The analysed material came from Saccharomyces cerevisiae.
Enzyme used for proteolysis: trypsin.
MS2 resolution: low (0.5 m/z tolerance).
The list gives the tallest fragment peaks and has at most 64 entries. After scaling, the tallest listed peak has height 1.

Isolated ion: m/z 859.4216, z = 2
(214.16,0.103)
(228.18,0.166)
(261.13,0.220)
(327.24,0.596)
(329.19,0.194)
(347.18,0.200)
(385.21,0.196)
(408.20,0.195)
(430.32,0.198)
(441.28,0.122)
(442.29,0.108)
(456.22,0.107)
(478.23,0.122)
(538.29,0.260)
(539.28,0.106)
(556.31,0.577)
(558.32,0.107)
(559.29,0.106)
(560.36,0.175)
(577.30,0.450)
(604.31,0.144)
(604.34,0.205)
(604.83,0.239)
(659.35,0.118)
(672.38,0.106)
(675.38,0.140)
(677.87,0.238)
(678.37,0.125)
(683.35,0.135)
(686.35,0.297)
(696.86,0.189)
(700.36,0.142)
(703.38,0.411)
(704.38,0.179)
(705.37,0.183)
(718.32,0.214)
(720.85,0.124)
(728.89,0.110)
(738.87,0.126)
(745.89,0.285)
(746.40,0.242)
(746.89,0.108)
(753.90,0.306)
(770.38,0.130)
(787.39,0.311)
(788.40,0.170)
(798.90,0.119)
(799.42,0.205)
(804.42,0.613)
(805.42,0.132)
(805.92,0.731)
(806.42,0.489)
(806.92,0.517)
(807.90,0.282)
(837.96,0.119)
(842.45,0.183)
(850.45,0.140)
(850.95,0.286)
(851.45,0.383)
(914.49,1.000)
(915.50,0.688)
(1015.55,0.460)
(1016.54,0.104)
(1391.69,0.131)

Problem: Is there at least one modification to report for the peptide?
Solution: No, there is none to report.

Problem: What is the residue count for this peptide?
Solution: It has 15 residues.

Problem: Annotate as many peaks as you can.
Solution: 430.32 -> y4, 914.49 -> y8, 1015.55 -> y9, 1391.69 -> y12, 745.89 -> y13^2, 228.18 -> b2, 327.24 -> b3, 441.28 -> b4, 556.31 -> b5, 703.38 -> b6, 804.42 -> b7, 799.42 -> y7-18, 538.29 -> b5-18, 686.35 -> b6-17, 787.39 -> b7-17, 675.38 -> a6, 850.45 -> precursor-18^2, 704.38 -> b6 isotope, 788.40 -> b7-17 isotope, 805.42 -> b7 isotope, 915.50 -> y8 isotope, 1016.54 -> y9 isotope

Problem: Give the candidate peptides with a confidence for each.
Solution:
1. NIVNDFTPEEEAAIR: 99%

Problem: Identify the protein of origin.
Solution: Suppressor of kinetochore protein 1 (SKP1, P52286), residues 171 to 185.

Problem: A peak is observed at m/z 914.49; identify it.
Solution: What appears at m/z 914.49 is y8, namely the last 8 residues (PEEEAAIR), charge 1+.